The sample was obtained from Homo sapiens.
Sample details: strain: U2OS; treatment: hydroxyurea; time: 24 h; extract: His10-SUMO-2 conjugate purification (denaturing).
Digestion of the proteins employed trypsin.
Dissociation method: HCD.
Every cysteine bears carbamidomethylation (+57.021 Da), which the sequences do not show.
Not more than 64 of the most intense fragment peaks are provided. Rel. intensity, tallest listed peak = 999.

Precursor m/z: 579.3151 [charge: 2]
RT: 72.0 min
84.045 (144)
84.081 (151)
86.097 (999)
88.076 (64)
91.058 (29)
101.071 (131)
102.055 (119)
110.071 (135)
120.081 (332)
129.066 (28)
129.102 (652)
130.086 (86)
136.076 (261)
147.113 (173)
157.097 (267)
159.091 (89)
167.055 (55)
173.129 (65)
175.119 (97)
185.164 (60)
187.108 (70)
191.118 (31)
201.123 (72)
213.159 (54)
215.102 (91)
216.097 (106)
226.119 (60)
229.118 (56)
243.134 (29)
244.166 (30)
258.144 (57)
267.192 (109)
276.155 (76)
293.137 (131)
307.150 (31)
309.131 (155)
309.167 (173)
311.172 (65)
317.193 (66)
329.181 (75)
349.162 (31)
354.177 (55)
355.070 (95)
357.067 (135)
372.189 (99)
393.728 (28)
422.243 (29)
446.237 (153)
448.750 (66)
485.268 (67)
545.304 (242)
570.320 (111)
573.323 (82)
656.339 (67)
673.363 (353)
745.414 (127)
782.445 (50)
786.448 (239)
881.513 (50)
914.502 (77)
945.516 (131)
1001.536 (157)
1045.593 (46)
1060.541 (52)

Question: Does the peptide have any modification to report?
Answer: Yes, the peptide bears carbamylation on the N-terminus.

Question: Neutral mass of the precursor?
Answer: With 1.00728 as the proton mass, (m/z − 1.00728) × 2 = 1156.616 Da.

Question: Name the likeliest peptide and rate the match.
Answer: (carb)-LSQLQVEAAR [99%]

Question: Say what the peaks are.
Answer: 84.045 -> imm. E-18 | 86.097 -> imm. L/I | 101.071 -> imm. Q | 102.055 -> imm. E | 129.102 -> a1 | 157.097 -> b1 | 175.119 -> y1 | 201.123 -> int VE-28 | 216.097 -> int SQ | 226.119 -> b2-18 | 229.118 -> int VE | 311.172 -> int SQL-18 | 317.193 -> y3 | 329.181 -> int SQL | 354.177 -> b3-18 | 372.189 -> b3 | 393.728 -> y7^2+ | 446.237 -> y4 | 448.750 -> y8-18^2+ | 485.268 -> b4 | 545.304 -> y5 | 656.339 -> y6-17 | 673.363 -> y6 | 786.448 -> y7 | 914.502 -> y8 | 1001.536 -> y9

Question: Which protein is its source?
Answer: RNA-binding protein 27 (RBM27, Q9P2N5), residues 926 to 935.

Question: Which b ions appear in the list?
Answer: b1, b3 and b4.

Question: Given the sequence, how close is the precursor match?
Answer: m/z calculated: 579.3173. Resulting error: -3.8 ppm.